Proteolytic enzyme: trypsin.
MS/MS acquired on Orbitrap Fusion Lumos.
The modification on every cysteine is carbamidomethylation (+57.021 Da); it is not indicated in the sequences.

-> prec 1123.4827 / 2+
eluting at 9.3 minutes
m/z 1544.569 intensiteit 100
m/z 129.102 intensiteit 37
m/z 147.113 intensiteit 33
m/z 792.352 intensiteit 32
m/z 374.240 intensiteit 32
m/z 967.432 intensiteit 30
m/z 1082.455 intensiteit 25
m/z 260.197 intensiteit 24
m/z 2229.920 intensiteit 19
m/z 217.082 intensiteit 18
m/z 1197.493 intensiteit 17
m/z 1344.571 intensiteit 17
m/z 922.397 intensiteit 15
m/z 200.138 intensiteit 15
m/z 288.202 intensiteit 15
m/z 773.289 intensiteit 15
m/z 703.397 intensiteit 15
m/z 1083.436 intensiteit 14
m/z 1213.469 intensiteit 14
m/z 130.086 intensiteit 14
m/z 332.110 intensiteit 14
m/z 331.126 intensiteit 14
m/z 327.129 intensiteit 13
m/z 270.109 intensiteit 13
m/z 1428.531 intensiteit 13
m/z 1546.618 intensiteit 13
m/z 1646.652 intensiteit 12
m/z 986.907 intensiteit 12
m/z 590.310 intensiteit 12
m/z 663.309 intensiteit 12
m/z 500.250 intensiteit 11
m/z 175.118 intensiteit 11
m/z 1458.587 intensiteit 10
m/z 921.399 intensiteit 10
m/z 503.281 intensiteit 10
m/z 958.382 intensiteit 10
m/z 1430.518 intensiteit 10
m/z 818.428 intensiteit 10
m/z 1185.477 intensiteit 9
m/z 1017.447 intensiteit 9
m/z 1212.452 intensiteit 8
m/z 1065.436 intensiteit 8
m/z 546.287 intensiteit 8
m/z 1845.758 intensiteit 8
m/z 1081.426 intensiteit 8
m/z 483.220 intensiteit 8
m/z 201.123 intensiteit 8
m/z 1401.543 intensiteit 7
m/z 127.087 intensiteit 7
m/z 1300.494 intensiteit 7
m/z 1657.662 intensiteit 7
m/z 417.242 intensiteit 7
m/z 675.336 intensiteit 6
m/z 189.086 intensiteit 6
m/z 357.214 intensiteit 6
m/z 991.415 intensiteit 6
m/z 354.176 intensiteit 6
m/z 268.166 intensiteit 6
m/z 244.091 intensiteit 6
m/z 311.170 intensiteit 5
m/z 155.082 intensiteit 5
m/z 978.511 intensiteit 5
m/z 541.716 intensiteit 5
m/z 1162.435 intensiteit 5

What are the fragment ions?
y1-H2O = 129.102; y1-NH3 = 130.086; y1 = 147.113; y2 = 260.197; int SEN = 331.126; int SED = 332.110; b3-NH3 = 354.176; y3-NH3 = 357.214; y3 = 374.240; b4-NH3 = 483.220; b4 = 500.250; y4 = 503.281; y5 = 590.310; b5 = 663.309; y6 = 703.397; b6 = 792.352; y7 = 818.428; b7 = 921.399; y17-NH3++ = 1065.436; b8 = 1081.426; b11 = 1428.531

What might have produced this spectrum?
VDREYEECMSEDLSENIK
Confidence: almost certain

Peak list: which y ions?
y1, y2, y3, y4, y5, y6 and y7.

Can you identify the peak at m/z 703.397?
Identity of m/z 703.397: y6 - the last 6 residues (LSENIK), charge 1+.